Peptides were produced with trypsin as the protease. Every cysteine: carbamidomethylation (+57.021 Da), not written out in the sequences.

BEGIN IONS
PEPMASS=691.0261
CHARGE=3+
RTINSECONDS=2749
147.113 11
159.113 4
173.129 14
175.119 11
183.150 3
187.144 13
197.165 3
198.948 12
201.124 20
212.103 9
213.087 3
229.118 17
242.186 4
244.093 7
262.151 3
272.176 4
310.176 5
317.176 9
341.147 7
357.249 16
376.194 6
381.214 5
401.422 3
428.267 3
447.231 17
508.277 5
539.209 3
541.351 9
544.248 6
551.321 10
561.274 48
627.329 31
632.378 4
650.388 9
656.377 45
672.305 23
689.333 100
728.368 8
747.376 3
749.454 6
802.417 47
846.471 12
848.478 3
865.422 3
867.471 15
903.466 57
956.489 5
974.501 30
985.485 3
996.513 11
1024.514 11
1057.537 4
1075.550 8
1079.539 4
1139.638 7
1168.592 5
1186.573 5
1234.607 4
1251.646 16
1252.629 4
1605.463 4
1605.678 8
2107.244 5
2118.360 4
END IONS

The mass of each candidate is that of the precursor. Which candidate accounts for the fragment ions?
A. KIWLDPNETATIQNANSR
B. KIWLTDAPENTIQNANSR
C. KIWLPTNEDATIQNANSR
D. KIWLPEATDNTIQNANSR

KIWLDPNETATIQNANSR, candidate A.

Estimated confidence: 99%
Marked peaks:
- 175.119: y1
- 262.151: y2
- 376.194: y3
- 447.231: y4
- 561.274: y5
- 689.333: y6
- 802.417: y7
- 903.466: y8
- 974.501: y9
- 1075.550: y10
- 242.186: b2
- 428.267: b3
- 541.351: b4
- 656.377: b5
- 867.471: b7
- 996.513: b8
- 1168.592: b10
- 544.248: y5-NH3
- 672.305: y6-NH3
- 956.489: y9-H2O
- 1057.537: y10-H2O
- 1186.573: y11-H2O
- 1251.646: b11-H2O
- 1252.629: b11-NH3
- 201.124: internal LD-CO
- 212.103: internal PN
- 213.087: internal DP
- 229.118: internal LD
- 244.093: internal NE
- 341.147: internal PNE